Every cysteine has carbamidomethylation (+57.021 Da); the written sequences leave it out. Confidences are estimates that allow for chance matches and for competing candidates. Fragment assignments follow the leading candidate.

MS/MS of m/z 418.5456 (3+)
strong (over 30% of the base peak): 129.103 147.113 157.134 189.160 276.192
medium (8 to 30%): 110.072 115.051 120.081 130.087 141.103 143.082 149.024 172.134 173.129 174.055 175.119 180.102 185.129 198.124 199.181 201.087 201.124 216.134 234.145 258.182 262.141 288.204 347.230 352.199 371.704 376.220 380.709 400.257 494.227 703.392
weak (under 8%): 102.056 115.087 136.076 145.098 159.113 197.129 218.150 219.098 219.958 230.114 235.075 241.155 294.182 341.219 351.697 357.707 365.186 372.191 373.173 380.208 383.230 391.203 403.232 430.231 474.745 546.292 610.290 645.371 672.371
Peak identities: 147.113 (y1); 218.150 (y2); 365.186 (y3); 494.227 (y4); 185.129 (b2); 380.709 (b6^2+); 129.103 (y1-H2O); 130.087 (y1-NH3); 201.124 (y2-NH3); 430.231 (y4-CH4SO); 672.371 (y5-CH4SO); 371.704 (b6-H2O^2+); 372.191 (b6-NH3^2+); 157.134 (a2); 102.056 (immonium E)
Best candidate: ALM[Oxidation]SVK[GG]EM[Oxidation]AK
Match confidence: very high, 98%
Could also be: none
PTMs: oxidation on M3, a diglycine remnant of ubiquitin on K6 and oxidation on M8
Molecular formula: C51H92N14O18S2
Mass error: -0.5 ppm
Matched intensity: 30%
Protein: Probable ATP-dependent RNA helicase DDX41 (DDX41, Q9UJV9)
Position in protein: 125-134
Measured neutral mass: 1252.615 Da
Stretches of unproven order: A1-L2, M3-K6

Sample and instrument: Taxon: Homo sapiens. Recorded for this sample: strain: U2OS; material: cells; treatment: MG132 (proteasome inhibitor); dose: 10 µM; time: 4 h; medium: DMEM with 10% fetal bovine serum; extract: diGly (K-ε-GG) antibody enrichment; fraction: pool P1. The digestion used trypsin. Tandem mass spectra were obtained on Q Exactive by means of HCD fragmentation.